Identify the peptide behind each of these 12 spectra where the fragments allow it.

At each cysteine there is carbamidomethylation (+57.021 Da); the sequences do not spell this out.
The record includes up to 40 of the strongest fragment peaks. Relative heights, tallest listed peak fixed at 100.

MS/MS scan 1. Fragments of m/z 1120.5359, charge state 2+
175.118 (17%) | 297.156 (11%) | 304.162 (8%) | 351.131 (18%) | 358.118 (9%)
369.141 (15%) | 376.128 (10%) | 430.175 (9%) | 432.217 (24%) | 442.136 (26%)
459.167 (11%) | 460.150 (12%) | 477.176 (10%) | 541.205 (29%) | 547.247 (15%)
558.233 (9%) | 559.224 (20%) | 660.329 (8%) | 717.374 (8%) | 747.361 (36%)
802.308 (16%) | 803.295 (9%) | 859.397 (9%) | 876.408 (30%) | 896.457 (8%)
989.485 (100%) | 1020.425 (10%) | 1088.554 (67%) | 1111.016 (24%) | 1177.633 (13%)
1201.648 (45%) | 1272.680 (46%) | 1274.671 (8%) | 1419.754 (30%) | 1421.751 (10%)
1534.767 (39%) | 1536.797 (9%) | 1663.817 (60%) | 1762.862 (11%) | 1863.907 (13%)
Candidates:
1. QSCTVEDFALVLESIDQER selected as M+1 99%
Theoretical neutral mass: 2238.0474 Da
Bond coverage: 16 of 18
Order not fixed by the main ion series: Q1-C3
Fragment ions:
y1 175.118
y2 304.162
b3-H2O 358.118
b3 376.128
y3 432.217
b4-H2O 459.167
b4-NH3 460.150
b4 477.176
y4 547.247
b5-H2O 558.233
b5-NH3 559.224
y5 660.329
y6 747.361
b7-H2O 802.308
b7-NH3 803.295
y7 876.408
y8 989.485
b9-H2O 1020.425
y9 1088.554
precursor-H2O++ 1111.016
y10 1201.648
y11 1272.680
y12 1419.754
y13 1534.767
y14 1663.817
y15 1762.862
y16 1863.907

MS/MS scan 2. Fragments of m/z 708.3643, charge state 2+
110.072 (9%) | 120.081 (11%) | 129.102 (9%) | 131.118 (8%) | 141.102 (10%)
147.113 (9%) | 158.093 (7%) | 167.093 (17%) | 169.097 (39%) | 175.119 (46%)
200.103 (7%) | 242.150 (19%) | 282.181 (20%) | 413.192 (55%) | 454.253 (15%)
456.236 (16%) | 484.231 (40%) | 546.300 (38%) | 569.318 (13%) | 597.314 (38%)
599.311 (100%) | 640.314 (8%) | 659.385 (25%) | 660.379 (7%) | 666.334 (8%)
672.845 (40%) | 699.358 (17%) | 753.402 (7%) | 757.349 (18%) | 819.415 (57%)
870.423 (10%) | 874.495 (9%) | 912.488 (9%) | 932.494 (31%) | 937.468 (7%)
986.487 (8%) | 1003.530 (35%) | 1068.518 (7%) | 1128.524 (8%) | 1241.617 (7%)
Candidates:
1. AM[Oxidation]ETGSIIIAEHK 65%
2. LLPCLHSFCLR 15%
Fragment ions, taking the likeliest candidate:
immonium H 110.072
y1-H2O 129.102
y1 147.113
y5 597.314
y11++ 599.311
y12++ 672.845
precursor-H2O++ 699.358
b8 819.415
b9 932.494
b10 1003.530

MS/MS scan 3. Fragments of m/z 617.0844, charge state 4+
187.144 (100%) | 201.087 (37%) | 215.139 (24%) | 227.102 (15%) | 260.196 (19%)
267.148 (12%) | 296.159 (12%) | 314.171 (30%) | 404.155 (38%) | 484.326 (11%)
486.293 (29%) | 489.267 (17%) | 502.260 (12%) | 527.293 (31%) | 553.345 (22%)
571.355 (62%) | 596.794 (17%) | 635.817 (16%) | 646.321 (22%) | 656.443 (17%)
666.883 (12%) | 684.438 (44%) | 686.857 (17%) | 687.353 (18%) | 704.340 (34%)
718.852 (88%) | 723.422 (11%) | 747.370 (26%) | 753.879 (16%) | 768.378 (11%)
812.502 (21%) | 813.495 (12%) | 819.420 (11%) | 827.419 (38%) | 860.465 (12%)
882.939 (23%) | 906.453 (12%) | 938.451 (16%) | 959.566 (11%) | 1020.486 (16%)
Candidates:
1. LRTLSLQFVHHICITCPEIK 99%
Theoretical neutral mass: 2464.3083 Da
Bond coverage: 14 of 19
Order not fixed by the main ion series: L1-L4, P17-E18, I19-K20
Fragment ions:
int. TL-CO 187.144
int. TL 215.139
int. PE 227.102
y2 260.196
b4 484.326
y4 486.293
b5-H2O 553.345
b5 571.355
y10++ 635.817
y5 646.321
a6 656.443
b11++ 666.883
b6 684.438
y11++ 704.340
b12++ 723.422
y6 747.370
y12++ 753.879
b7 812.502
b7 M+1 813.495
y13++ 827.419
y7 860.465
y14-NH3++ 882.939
b8 959.566
y8 1020.486

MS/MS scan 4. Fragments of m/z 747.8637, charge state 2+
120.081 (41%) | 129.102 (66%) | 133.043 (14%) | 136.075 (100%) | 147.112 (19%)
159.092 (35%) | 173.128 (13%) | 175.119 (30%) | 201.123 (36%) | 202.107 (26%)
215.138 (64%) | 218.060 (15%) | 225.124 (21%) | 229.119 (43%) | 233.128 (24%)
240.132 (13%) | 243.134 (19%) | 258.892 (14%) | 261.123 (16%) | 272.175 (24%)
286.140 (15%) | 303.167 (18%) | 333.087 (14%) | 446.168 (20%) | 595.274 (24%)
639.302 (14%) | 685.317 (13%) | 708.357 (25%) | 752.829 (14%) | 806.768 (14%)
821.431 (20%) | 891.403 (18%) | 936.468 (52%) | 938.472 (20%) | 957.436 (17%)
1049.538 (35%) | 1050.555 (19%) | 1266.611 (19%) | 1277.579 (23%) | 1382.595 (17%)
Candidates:
1. LDGCLDLLTEMSK 99%
Theoretical neutral mass: 1493.7106 Da
Bond coverage: 8 of 12
Order not fixed by the main ion series: L1-D2, T9-S12
Fragment ions:
y1-H2O 129.102
immonium C(cam) 133.043
y1 147.112
a2 201.123
b2 229.119
b3 286.140
int. DGC 333.087
b4 446.168
y5 595.274
y6 708.357
y7 821.431
y8 936.468
y9 1049.538
y9 M+1 1050.555
y11 1266.611

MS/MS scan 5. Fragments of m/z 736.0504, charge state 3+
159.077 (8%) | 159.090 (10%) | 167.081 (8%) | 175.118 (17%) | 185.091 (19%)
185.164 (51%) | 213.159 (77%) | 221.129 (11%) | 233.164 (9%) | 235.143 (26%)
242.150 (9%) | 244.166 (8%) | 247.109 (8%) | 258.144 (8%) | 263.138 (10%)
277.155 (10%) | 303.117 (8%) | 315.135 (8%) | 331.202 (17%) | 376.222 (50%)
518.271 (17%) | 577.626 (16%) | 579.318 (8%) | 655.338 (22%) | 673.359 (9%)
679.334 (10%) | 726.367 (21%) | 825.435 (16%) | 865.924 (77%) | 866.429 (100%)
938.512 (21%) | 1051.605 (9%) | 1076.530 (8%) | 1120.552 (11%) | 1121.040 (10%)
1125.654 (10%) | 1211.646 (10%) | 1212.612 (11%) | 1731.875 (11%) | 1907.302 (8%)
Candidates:
1. VLYVPSMGFCILVAHGWQK selected as M+1 99%
Theoretical neutral mass: 2204.1275 Da
Bond coverage: 10 of 18
Order not fixed by the main ion series: V1-L2, P5-F9, G16-K19
Fragment ions:
immonium W 159.090
int. PS-H2O 167.081
int. PS 185.091
a2 185.164
b2 213.159
int. YV-CO 235.143
y2-NH3 258.144
int. YV 263.138
int. LY 277.155
b3 376.222
y4 518.271
y5 655.338
y6 726.367
y7 825.435
y15++ 865.924
y15++ M+1 866.429
y8 938.512
y9 1051.605
y10 1211.646

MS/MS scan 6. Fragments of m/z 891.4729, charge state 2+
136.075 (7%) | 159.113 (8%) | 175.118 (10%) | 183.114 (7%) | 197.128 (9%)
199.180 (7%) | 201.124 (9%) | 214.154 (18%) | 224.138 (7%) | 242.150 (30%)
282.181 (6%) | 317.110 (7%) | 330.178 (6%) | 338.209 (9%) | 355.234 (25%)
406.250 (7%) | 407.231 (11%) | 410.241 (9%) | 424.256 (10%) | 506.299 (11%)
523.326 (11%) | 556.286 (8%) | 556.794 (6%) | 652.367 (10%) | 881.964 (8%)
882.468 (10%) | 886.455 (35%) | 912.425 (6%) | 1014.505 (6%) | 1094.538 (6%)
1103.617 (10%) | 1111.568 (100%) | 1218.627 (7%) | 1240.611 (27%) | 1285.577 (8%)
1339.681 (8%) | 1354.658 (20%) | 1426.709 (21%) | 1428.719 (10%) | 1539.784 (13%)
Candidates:
1. QLLSVEPGAPGLGNCLR selected as M+1 99%
Theoretical neutral mass: 1779.9302 Da
Bond coverage: 8 of 16
Order not fixed by the main ion series: Q1-L2, G8-A9, P10-L16
Fragment ions:
y1 175.118
int. LS-H2O 183.114
int. LS 201.124
a2 214.154
b2-H2O 224.138
b2 242.150
b3-NH3 338.209
b3 355.234
b4-H2O 424.256
b5-H2O 523.326
y11++ 556.286
y11++ M+1 556.794
b6-H2O 652.367
precursor-H2O++ 881.964
precursor-H2O++ M+1 882.468
y8 886.455
y10 1014.505
y11-NH3 1094.538
y11 1111.568
y12 1240.611
y13 1339.681
y14 1426.709
y15 1539.784

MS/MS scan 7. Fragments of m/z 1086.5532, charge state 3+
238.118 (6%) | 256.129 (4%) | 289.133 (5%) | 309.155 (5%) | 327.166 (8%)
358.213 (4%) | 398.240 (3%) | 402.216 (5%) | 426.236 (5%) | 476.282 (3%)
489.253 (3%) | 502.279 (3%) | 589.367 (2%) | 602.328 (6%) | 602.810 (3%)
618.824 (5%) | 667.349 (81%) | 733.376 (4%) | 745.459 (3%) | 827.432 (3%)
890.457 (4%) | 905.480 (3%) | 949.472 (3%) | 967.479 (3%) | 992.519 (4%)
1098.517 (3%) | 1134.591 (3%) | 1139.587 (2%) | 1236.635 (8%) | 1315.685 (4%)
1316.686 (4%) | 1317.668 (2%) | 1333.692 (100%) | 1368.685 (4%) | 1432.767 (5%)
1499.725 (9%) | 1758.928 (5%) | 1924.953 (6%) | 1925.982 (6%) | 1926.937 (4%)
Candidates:
1. CKIPLFMLMSFMPASAVPPFSCGVISTLR 99%
Theoretical neutral mass: 3256.6343 Da
Bond coverage: 16 of 28
Order not fixed by the main ion series: C1-K2, P4-M7, S10-F11, P13-A16, G23-V24, S26-R29
Fragment ions:
int. PAS-H2O 238.118
int. PAS 256.129
b2 289.133
int. PASA 327.166
int. PLF 358.213
b3 402.216
int. PASAV 426.236
y4 476.282
int. PLFM 489.253
b8++ 502.279
y5 589.367
int. PLFML 602.328
y11++ 618.824
y12++ 667.349
int. PLFMLM 733.376
y7 745.459
b7 890.457
y8 905.480
y9 992.519
b9 1134.591
y10 1139.587
y11 1236.635
y12-H2O 1315.685
y12-H2O M+1 1316.686
y12-H2O M+2 1317.668
y12 1333.692
b11 1368.685
y13 1432.767
b12 1499.725
y17 1758.928
b17 1924.953
b17 M+1 1925.982

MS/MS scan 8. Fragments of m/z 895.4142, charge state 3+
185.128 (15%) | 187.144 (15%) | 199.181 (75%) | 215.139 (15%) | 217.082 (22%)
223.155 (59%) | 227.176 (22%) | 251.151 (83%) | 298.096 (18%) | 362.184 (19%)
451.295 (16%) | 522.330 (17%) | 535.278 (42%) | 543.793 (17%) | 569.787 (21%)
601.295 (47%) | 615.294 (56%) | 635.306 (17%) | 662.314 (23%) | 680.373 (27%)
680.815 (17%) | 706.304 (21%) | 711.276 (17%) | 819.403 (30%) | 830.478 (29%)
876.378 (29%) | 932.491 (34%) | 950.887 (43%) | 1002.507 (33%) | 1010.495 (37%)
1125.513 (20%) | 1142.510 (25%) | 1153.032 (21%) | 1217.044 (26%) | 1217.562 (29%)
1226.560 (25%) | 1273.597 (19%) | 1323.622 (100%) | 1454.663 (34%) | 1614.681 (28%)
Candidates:
1. HLEYYLLHCMPTDSQDSLFASR selected as M+1 99%
Theoretical neutral mass: 2682.2207 Da
Bond coverage: 11 of 21
Order not fixed by the main ion series: E3-L6, S14-D16, S17-R22
Fragment ions:
int. LL-CO 199.181
int. TD 217.082
a2 223.155
int. LL 227.176
b2 251.151
int. HC 298.096
b3-H2O 362.184
b8++ 535.278
b9++ 615.294
y12++ 662.314
y6 680.373
b10++ 680.815
b6 819.403
y15++ 876.378
b7 932.491
y9 1010.495
y10 1125.513
y20++ 1217.044
y20++ M+1 1217.562
y11 1226.560
y21++ 1273.597
y12 1323.622
y13 1454.663
y14 1614.681

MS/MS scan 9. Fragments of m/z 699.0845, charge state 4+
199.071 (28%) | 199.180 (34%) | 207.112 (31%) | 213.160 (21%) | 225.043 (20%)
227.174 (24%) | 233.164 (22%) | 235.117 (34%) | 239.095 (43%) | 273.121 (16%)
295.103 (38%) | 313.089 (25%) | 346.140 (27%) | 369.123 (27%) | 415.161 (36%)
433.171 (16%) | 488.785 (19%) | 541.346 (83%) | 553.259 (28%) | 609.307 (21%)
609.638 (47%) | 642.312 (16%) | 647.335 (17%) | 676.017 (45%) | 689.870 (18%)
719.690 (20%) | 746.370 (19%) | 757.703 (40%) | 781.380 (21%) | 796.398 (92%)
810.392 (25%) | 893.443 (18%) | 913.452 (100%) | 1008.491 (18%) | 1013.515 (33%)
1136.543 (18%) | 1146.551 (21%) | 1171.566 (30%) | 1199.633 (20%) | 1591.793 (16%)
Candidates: unknown

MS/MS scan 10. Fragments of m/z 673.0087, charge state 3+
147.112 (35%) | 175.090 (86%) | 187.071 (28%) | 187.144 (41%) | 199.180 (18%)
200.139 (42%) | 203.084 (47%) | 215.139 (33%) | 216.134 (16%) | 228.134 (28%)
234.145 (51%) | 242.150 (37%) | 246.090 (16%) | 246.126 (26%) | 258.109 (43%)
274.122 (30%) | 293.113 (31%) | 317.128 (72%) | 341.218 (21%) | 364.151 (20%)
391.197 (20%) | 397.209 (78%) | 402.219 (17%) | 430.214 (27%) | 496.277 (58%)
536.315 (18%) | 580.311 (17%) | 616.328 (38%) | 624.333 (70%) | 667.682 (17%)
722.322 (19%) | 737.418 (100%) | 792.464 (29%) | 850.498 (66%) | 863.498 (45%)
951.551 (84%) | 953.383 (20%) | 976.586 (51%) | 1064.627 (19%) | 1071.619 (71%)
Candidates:
1. AMNLYEACLTLLQVYSK 99%
Theoretical neutral mass: 2016.0060 Da
Bond coverage: 13 of 16
Order not fixed by the main ion series: A1-M2, Y5-E6, A7-C8
Fragment ions:
y1 147.112
a2 175.090
int. LT-CO 187.144
int. NL-CO 200.139
b2 203.084
int. LT 215.139
y2-H2O 216.134
int. NL 228.134
y2 234.145
int. LQ 242.150
int. MN 246.090
int. CL-CO 246.126
int. CL 274.122
int. YE 293.113
b3 317.128
int. LQV 341.218
int. YEA 364.151
int. NLY 391.197
y3 397.209
a4 402.219
b4 430.214
y4 496.277
y5 624.333
b6 722.322
y6 737.418
y7 850.498
y8 951.551
b8 953.383
y9 1064.627

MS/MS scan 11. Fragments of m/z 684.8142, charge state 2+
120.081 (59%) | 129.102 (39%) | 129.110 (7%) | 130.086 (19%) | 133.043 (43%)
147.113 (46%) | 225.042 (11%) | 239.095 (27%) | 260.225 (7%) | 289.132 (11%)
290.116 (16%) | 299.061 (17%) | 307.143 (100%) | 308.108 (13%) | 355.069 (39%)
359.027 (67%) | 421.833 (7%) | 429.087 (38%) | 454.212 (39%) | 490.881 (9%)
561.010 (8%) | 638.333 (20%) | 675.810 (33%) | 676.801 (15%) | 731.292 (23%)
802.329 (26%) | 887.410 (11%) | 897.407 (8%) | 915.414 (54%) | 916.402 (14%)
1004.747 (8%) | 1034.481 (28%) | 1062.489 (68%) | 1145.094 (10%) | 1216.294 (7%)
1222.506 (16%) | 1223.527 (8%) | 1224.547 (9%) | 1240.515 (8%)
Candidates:
1. ENSREDALFCK 99%
Theoretical neutral mass: 1367.6140 Da
Bond coverage: 5 of 10
Order not fixed by the main ion series: E1-D6
Fragment ions:
immonium F 120.081
y1-H2O 129.102
immonium R 129.110
y1-NH3 130.086
immonium C(cam) 133.043
y1 147.113
y2-H2O 289.132
y2-NH3 290.116
y2 307.143
int. FC 308.108
y3 454.212
y5 638.333
precursor-H2O++ 675.810
b6 731.292
b7 802.329
a8 887.410
b8-H2O 897.407
b8 915.414
b8 M+1 916.402
a9 1034.481
b9 1062.489
b10 1222.506
b10 M+1 1223.527
b10 M+2 1224.547

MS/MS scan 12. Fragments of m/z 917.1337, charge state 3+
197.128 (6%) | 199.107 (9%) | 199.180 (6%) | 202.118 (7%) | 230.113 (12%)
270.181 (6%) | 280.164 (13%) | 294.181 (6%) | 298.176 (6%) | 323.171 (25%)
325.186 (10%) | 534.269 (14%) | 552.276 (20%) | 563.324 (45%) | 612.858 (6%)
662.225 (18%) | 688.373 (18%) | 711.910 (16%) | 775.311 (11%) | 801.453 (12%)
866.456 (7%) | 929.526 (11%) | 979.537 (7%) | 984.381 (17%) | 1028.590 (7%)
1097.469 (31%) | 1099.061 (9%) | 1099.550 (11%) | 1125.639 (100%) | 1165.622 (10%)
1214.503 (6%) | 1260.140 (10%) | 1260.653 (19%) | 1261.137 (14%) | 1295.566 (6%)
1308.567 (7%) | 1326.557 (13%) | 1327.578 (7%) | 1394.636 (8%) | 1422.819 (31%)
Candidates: unassigned

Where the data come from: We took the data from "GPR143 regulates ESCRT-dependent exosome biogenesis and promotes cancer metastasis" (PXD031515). Species of origin: Homo sapiens. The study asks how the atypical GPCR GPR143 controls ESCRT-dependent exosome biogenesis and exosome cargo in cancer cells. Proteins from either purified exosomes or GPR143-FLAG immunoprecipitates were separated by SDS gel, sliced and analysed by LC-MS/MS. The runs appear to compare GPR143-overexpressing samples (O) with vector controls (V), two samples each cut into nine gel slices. The instrument used was Q Exactive.